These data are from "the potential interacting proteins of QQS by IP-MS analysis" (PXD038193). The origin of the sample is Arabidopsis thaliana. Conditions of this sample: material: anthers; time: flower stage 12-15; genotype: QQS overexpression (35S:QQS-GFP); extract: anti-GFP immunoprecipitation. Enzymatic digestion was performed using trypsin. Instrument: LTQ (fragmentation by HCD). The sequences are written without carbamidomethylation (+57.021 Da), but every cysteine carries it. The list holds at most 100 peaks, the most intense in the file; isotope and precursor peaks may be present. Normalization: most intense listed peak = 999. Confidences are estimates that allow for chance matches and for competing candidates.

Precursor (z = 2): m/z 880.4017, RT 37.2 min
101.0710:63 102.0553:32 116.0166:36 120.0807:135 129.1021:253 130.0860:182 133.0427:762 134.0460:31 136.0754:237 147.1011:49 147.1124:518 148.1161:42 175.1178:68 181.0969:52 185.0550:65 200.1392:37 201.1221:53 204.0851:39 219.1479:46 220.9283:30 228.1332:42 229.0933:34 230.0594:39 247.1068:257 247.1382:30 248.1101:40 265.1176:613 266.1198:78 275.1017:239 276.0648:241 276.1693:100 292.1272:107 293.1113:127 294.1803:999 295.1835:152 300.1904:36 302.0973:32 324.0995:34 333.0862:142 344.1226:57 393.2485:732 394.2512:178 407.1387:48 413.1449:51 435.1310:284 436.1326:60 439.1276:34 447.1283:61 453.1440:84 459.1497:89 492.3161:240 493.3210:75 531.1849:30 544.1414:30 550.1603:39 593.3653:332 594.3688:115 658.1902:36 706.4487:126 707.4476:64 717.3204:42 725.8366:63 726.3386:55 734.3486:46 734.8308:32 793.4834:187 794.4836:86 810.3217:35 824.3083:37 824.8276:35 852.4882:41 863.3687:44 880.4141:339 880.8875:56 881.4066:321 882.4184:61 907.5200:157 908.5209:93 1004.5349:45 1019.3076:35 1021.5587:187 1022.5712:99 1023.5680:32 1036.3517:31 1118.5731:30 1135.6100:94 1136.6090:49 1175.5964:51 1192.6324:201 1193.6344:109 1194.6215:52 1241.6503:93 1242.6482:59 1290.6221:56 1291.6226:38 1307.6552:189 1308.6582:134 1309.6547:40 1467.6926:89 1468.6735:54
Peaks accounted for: 102.06 a1, 120.08 F immonium, 129.10 y1-H2O, 130.09 y1-NH3, 133.04 C(cam) immonium, 134.05 C(cam) immonium 13C, 136.08 Y immonium, 147.11 y1, 148.12 y1 13C, 201.12 internal SL, 229.09 internal NN, 265.12 a2, 266.12 a2 13C, 275.10 b2-H2O, 276.06 internal CD, 276.17 y2-H2O, 293.11 b2, 294.18 y2, 295.18 y2 13C, 300.19 internal TVV, 324.10 internal YC, 333.09 internal CDG, 393.25 y3, 394.25 y3 13C, 435.13 b3-H2O, 436.13 b3-H2O 13C, 439.13 internal YCD, 447.13 internal CDGN, 453.14 b3, 492.32 y4, 493.32 y4 13C, 550.16 b4-H2O, 593.37 y5, 594.37 y5 13C, 706.45 y6, 707.45 y6 13C, 725.84 y13-NH3(2+), 726.34 y13-NH3(2+) 13C, 734.35 y13(2+), 793.48 y7, 794.48 y7 13C, 907.52 y8, 908.52 y8 13C, 1004.53 y9-NH3, 1021.56 y9, 1022.57 y9 13C, 1023.57 y9 13C2, 1036.35 b9-H2O, 1118.57 y10-NH3, 1135.61 y10, 1136.61 y10 13C, 1175.60 y11-NH3, 1192.63 y11, 1193.63 y11 13C, 1290.62 y12-NH3, 1291.62 y12-NH3 13C, 1307.66 y12, 1308.66 y12 13C, 1309.65 y12 13C2, 1467.69 y13
Candidates, best first: {"EYCDGNNNSLTVVFK": "confident"}
Modifications: only the fixed ones
Formula: C75H114N20O27S
Calculated monoisotopic mass: 1758.7883 Da
Error: +0.3 ppm
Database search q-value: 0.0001
Residues whose order the peaks leave open: E1-Y2